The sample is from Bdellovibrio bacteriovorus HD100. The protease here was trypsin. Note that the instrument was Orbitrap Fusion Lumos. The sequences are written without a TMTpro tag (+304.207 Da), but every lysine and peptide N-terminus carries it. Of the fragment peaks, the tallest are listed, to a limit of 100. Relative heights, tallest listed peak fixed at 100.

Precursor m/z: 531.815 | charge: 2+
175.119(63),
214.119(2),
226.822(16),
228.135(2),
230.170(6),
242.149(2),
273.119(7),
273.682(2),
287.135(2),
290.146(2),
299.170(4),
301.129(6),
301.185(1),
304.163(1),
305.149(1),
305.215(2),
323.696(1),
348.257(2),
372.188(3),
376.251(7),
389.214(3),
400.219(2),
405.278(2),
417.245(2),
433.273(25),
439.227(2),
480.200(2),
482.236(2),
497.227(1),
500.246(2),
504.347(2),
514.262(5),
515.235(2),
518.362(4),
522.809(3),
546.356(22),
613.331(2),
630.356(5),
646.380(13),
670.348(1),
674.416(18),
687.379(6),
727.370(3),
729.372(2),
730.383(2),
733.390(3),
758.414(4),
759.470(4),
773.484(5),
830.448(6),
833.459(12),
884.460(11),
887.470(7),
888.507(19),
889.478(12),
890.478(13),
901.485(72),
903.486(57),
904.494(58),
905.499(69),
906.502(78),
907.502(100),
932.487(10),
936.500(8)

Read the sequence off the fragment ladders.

The neutral mass is 1061.615 Da for the 2+ precursor at m/z 531.815.

y ladder (C-terminus first), start = water + proton (19.018):
y1 175.119: +156.101 = R
y2 290.146: +115.027 = D
y3 389.214: +99.068 = V
y5 630.356: +241.142 = a gap that fits L/I + Q (order open)
y6 687.379: +57.023 = G
The whole peptide (MH+) lies 375.24 above the last y ion, matching A with the terminal +304.21

b series, reading in from the N-terminus, initial value a proton (1.007):
b1 376.251: +375.244 = A with the terminal +304.21
b2 433.273: +57.022 = G
b3 546.356: +113.083 = L/I
b4 674.416: +128.060 = Q
b5 773.484: +99.068 = V
b6 888.507: +115.023 = D
What is left from the last b ion to MH+ less water: 156.11 = R

The spectrum is assigned to AGIQVDR, calculated mass 1061.615 Da. Note that the steps do not separate L from I.

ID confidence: confident
Fragment matches:
y1	175.119
y2-NH3	273.119
y2	290.146
int. GIQ	299.170
intact tag	305.215
a1	348.257
y3-NH3	372.188
b1	376.251
y3	389.214
a2	405.278
b2	433.273
y4-NH3	500.246
a3	518.362
precursor-H2O²⁺	522.809
b3	546.356
y5-NH3	613.331
y5	630.356
y6-NH3	670.348
b4	674.416
y6	687.379
b5	773.484
b6	888.507